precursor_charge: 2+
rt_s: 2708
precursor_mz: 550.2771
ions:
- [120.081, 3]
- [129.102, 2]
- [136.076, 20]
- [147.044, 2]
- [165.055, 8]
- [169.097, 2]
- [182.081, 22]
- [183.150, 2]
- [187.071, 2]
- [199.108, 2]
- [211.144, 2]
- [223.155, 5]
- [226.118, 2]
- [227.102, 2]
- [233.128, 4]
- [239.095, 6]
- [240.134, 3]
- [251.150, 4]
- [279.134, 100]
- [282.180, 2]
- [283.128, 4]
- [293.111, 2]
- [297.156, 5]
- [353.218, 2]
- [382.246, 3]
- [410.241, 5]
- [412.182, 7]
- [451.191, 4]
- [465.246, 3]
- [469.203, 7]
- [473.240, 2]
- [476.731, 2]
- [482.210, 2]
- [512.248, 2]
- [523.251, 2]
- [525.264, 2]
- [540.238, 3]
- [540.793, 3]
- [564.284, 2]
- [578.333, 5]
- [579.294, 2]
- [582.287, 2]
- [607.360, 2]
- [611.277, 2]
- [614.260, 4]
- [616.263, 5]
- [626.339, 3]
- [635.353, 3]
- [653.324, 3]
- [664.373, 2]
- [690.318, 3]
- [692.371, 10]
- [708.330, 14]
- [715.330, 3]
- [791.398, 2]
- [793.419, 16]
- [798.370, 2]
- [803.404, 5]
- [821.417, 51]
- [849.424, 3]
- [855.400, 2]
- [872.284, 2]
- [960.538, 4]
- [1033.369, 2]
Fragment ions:
- 279.134: y2
- 821.417: b10
- 182.081: y1
- 136.076: Y immonium
- 793.419: a10
- 692.371: b9
- 412.182: int PAGGE
- 803.404: b10-H2O
- 410.241: b5
- 578.333: b7
- 297.156: int PAAG
- 635.353: b8
- 382.246: a5
- 465.246: int PAAGPA
- 690.318: y7
- 240.134: int PAA
- 227.102: int EP
- 211.144: b2
- 353.218: b4
- 226.118: int AGP
- 282.180: b3
- 169.097: int PA
- 183.150: a2
- 187.071: int GE
- 607.360: a8
- 199.108: int EP-CO
Proposed peptide: LPAAGPAGGEPY
ID confidence: 99%
Modifications: none; Molecular formula: C50H74N12O16; Intensity explained: 68%; Cleavages seen: 9 of 11; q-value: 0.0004; Source protein: Nibrin (NBN, O60934); Species: Homo sapiens

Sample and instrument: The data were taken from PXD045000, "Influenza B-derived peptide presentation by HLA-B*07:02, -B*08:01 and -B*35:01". Source organism: Homo sapiens. Sample conditions: strain: C1R.B*35:01; material: B-lymphoblastoid cells; genotype: transfected with HLA-B*35:01; treatment: uninfected; extract: HLA class I peptides immunopurified with W6/32 antibody; fraction: pool 2. No enzymatic digestion preceded the measurement of these peptides. MS/MS acquired on Q Exactive.